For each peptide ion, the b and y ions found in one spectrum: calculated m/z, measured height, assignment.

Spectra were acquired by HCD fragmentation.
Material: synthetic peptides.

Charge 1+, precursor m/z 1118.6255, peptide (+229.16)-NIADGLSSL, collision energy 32
- 344.213;41 [b(1)]
- 457.297;45 [b(2)]
- 528.334;25 [b(3)]
- 643.361;100 [b(4)]
- 700.383;41 [b(5)]
- 813.467;44 [b(6)]
- 900.499;23 [b(7)]
- 987.531;11 [b(8)]

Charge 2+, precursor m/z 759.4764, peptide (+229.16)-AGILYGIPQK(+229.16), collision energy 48
- 301.207;35 [b(1)]
- 358.229;100 [b(2)]
- 376.276;43 [y(1)]
- 471.313;78 [b(3)]
- 504.334;10 [y(2)]
- 584.397;44 [b(4)]
- 601.387;44 [y(3)]
- 714.471;1 [y(4)]
- 747.460;16 [b(5)]
- 771.493;1 [y(5)]
- 804.482;19 [b(6)]

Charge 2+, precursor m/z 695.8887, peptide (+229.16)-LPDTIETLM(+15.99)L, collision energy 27
- 279.137;100 [y(2)]
- 343.254;9 [b(1)]
- 392.221;16 [y(3)]
- 493.269;8 [y(4)]
- 555.334;5 [b(3)]
- 622.312;3 [y(5)]
- 656.382;12 [b(4)]
- 769.466;33 [b(5)]
- 898.508;42 [b(6)]
- 999.556;42 [b(7)]
- 1112.640;49 [b(8)]
- 1259.675;2 [b(9)]

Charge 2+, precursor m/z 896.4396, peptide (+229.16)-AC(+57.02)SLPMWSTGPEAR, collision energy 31
- 175.119;17 [y(1)]
- 246.156;21 [y(2)]
- 301.207;15 [b(1)]
- 461.238;13 [b(2)]
- 472.251;7 [y(4)]
- 529.273;8 [y(5)]
- 548.270;24 [b(3)]
- 630.321;5 [y(6)]
- 661.354;56 [b(4)]
- 717.353;10 [y(7)]
- 889.447;24 [b(6)]
- 903.432;14 [y(8)]
- 1034.472;7 [y(9)]
- 1075.527;13 [b(7)]
- 1131.525;100 [y(10)]
- 1162.559;12 [b(8)]
- 1244.609;19 [y(11)]
- 1263.606;6 [b(9)]
- 1320.628;9 [b(10)]
- 1331.641;19 [y(12)]
- 1491.672;29 [y(13)]
- 1546.723;18 [b(12)]
- 1617.760;9 [b(13)]

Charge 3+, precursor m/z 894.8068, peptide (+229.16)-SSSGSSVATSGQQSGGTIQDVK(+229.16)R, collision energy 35
- 175.119;44 [y(1)]
- 266.692;7 [y(2)^2]
- 316.226;93 [y(3)^2]
- 317.202;22 [b(1)]
- 373.740;11 [y(4)^2]
- 404.234;15 [b(2)]
- 491.266;15 [b(3)]
- 494.311;4 [y(6)^2]
- 532.377;7 [y(2)]
- 548.288;11 [b(4)]
- 573.346;7 [y(8)^2]
- 601.856;19 [y(9)^2]
- 631.445;41 [y(3)]
- 635.320;26 [b(5)]
- 645.372;22 [y(10)^2]
- 709.402;15 [y(11)^2]
- 722.352;78 [b(6)]
- 746.472;15 [y(4)]
- 773.431;11 [y(12)^2]
- 801.942;22 [y(13)^2]
- 821.420;100 [b(7)]
- 845.458;22 [y(14)^2]
- 874.531;19 [y(5)]
- 892.457;85 [b(8)]
- 895.982;15 [y(15)^2]
- 931.500;22 [y(16)^2]
- 981.034;7 [y(17)^2]
- 987.615;15 [y(6)]
- 993.505;41 [b(9)]
- 1024.550;11 [y(18)^2]
- 1068.066;4 [y(19)^2]
- 1080.537;26 [b(10)]
- 1088.662;7 [y(7)]
- 1096.577;7 [y(20)^2]
- 1137.558;22 [b(11)]
- 1145.684;15 [y(8)]
- 1183.609;7 [y(22)^2]
- 1202.705;48 [y(9)]
- 1254.651;41 [b(22)^2]
- 1265.617;30 [b(12)]
- 1289.737;67 [y(10)]
- 1393.676;11 [b(13)]
- 1417.796;26 [y(11)]
- 1480.708;4 [b(14)]
- 1602.876;15 [y(13)]
- 1689.908;11 [y(14)]
- 1790.956;11 [y(15)]
- 1861.993;7 [y(16)]

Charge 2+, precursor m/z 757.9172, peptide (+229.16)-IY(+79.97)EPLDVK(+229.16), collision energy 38
- 343.254;39 [b(1)]
- 376.276;52 [y(1)]
- 400.758;1 [y(5)^2]
- 475.344;100 [y(2)]
- 586.284;19 [b(2)]
- 590.371;22 [y(3)]
- 703.455;3 [y(4)]
- 715.327;40 [b(3)]
- 800.508;43 [y(5)]
- 812.379;5 [b(4)]
- 925.463;8 [b(5)]
- 929.551;6 [y(6)]
- 1040.490;41 [b(6)]
- 1139.559;8 [b(7)]
- 1172.580;8 [y(7)]

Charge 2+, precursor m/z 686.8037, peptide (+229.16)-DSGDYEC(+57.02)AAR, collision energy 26
- 175.119;28 [y(1)]
- 317.193;3 [y(3)]
- 345.197;27 [b(1)]
- 432.229;6 [b(2)]
- 477.224;29 [y(4)]
- 489.251;3 [b(3)]
- 604.278;100 [b(4)]
- 769.330;97 [y(6)]
- 896.383;38 [b(6)]
- 941.378;9 [y(8)]
- 1028.410;30 [y(9)]
- 1056.414;10 [b(7)]
- 1127.451;13 [b(8)]
- 1198.488;24 [b(9)]

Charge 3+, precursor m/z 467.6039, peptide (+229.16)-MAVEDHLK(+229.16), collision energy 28
- 313.713;50 [y(3)^2]
- 361.211;3 [b(1)]
- 371.226;39 [y(4)^2]
- 376.276;92 [y(1)]
- 432.248;8 [b(2)]
- 435.748;3 [y(5)^2]
- 456.726;100 [b(6)^2]
- 485.282;1 [y(6)^2]
- 489.360;90 [y(2)]
- 513.268;18 [b(7)^2]
- 520.801;4 [y(7)^2]
- 531.316;14 [b(3)]
- 626.419;4 [y(3)]
- 660.359;21 [b(4)]
- 741.446;2 [y(4)]
- 775.386;56 [b(5)]
- 912.445;3 [b(6)]

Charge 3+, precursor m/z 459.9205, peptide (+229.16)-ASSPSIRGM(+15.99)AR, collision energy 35
- 175.119;44 [y(1)]
- 246.156;31 [y(2)]
- 301.207;12 [b(1)]
- 388.239;12 [b(2)]
- 450.213;19 [y(4)]
- 452.245;6 [y(8)^2]
- 464.774;31 [b(7)^2]
- 475.271;100 [b(3)]
- 493.285;6 [b(8)^2]
- 539.277;6 [y(10)^2]
- 566.803;12 [b(9)^2]
- 602.321;12 [b(10)^2]
- 659.356;38 [b(5)]